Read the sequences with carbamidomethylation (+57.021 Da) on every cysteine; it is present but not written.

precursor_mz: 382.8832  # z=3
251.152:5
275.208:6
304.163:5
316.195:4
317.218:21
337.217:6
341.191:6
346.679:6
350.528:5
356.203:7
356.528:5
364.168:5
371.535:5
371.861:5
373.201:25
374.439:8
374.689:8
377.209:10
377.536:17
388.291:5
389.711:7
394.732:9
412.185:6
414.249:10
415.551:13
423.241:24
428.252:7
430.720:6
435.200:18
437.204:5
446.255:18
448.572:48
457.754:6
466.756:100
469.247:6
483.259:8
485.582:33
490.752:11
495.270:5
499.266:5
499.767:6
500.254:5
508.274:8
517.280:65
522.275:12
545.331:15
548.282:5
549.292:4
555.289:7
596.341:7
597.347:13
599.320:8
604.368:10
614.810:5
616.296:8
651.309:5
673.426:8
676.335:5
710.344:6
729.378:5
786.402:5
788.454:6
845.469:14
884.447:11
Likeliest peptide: LTSGDKVELGK - 0.99
Modifications: none; Elemental formula: C49H87N13O18; Monoisotopic mass: 1145.6292 Da; Explained intensity: 42%; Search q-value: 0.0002; From protein: Sigma-54 dependent transcriptional regulator, Fis family (MXAN_4899, Q1D2R7); Species: Myxococcus xanthus; Observed mass: 1145.628 Da; Specificity: one end was not made by the enzyme
Ion assignments: 317.22: y3, 337.22: y6 2+, 377.21: precursor-NH3 3+, 394.73: y7 2+, 423.24: y8 2+, 428.25: y4-H2O, 446.26: y4, 457.75: y9-H2O 2+, 466.76: y9 2+, 508.27: y10-H2O 2+, 517.28: y10 2+, 545.33: y5, 673.43: y6, 788.45: y7, 845.47: y8

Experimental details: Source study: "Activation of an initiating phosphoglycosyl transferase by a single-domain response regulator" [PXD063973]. The sample was prepared from Myxococcus xanthus DK 1622. Conditions of this sample: strain: DK1622 background; material: cells. Proteolysis was carried out with trypsin. Peptides were fragmented with HCD and the spectra were recorded on Orbitrap Exploris 480.